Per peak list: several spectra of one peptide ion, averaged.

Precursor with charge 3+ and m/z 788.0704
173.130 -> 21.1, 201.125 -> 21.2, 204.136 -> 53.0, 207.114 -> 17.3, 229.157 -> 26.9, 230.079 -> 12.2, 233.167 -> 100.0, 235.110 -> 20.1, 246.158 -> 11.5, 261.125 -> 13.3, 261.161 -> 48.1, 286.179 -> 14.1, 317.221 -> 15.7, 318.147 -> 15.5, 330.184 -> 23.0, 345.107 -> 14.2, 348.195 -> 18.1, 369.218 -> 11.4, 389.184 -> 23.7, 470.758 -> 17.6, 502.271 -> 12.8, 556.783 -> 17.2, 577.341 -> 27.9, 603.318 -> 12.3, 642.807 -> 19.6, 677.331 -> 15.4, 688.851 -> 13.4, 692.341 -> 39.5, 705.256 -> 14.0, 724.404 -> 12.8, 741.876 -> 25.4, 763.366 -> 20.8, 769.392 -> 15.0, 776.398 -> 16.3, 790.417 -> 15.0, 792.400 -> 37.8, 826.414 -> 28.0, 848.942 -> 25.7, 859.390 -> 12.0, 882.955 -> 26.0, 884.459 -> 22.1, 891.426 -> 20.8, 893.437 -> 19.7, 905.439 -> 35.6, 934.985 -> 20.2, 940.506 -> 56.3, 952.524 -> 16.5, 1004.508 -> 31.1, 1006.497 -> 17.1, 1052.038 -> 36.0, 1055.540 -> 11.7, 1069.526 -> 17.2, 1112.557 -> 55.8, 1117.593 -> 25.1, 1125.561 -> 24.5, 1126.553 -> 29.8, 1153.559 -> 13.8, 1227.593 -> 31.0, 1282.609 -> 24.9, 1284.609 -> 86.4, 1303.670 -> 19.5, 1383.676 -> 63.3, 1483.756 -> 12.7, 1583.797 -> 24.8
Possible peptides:
1. YRDEIIDTFEKDIFPYIGK, firm
Modified residues: none
Formula: C111H164N24O33
Bonds covered: 12 of 18
Order not fixed by the main ion series: Y1-I5, P15-Y16, G18-K19
Marked peaks: 204.136 is y2; 317.221 is y3; 577.341 is y5; 677.331 is b5; 724.404 is y6; 763.366 is b12(2+); 790.417 is b6; 893.437 is b14(2+); 905.439 is b7; 952.524 is y8; 1006.497 is b8; 1125.561 is a9; 1126.553 is a9+i; 1153.559 is b9; 1282.609 is b10

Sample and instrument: Species: Escherichia coli. Fragment ions were generated by HCD.